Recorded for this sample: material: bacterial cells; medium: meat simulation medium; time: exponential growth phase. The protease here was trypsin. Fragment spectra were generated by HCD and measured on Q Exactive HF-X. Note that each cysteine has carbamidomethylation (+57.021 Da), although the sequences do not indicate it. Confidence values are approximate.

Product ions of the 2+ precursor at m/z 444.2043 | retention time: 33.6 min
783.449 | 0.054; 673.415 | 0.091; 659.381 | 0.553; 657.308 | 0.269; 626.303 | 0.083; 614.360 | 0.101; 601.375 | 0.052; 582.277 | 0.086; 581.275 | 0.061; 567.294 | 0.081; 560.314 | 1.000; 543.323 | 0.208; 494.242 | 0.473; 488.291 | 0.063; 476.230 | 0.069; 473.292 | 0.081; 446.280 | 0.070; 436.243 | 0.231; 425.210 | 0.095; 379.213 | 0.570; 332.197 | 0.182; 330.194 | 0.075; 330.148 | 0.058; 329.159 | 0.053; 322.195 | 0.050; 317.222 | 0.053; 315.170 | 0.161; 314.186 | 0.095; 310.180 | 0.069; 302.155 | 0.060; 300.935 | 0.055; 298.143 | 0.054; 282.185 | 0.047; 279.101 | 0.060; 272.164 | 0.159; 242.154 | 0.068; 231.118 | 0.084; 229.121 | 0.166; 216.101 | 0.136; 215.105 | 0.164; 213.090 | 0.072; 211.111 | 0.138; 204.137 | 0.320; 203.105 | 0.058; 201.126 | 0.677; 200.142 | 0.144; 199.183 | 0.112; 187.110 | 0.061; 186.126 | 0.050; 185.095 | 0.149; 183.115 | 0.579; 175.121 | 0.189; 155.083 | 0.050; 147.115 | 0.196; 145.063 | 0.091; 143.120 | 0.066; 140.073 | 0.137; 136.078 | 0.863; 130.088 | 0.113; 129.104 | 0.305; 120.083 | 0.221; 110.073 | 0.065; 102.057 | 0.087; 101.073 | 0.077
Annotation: y1 = 175.121, y2 = 322.195, y3 = 379.213, y4 = 494.242, y5 = 657.308, y5++ = 329.159, y4-H2O = 476.230, b2-H2O = 213.090, a1 = 102.057, a2 = 203.105, imm(F) = 120.083, imm(Y) = 136.078
Top candidate: ETYDGFR [90%]
Mods: none | Elemental formula: C39H54N10O14 | Calculated mass: 886.3821 Da | Precursor error: +13.5 ppm | Intensity explained: 27% | Measured neutral mass: 886.394 Da | Order not shown by the fragments: E1-T2